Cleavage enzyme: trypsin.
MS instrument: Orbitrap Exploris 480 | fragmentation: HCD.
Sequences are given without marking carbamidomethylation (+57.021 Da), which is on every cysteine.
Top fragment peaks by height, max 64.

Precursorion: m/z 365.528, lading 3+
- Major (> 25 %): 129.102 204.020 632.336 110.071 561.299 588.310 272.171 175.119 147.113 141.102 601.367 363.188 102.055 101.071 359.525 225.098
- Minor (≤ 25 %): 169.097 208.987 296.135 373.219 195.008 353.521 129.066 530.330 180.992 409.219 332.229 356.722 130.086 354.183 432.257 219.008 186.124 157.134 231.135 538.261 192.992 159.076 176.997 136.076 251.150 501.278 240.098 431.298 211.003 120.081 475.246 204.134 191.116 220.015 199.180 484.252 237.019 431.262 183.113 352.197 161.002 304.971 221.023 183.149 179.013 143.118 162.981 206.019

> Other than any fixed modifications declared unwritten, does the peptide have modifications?
No, none to report.

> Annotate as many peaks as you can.
m/z 175.119: y1 +R
m/z 272.171: y2 +P
m/z 373.219: y3 +T
m/z 501.278: y4 +Q
m/z 588.310: y5 +S
m/z 363.188: y6++ +H
m/z 484.252: y4-NH3
m/z 354.183: y6-H2O++
m/z 475.246: y8-NH3++
m/z 240.098: b2-NH3
m/z 352.197: b3-H2O
m/z 101.071: a1
m/z 359.525: parent-H2O+++
m/z 110.071: imm H

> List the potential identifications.
QQLHSQTPR
Confidence: 99%

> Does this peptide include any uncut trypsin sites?
Missed cleavages: none.

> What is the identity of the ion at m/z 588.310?
The ion at m/z 588.310 is y5, corresponding to the last 5 residues (SQTPR), charge 1+.

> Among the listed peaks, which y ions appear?
y1, y2, y3, y4, y5 and y6.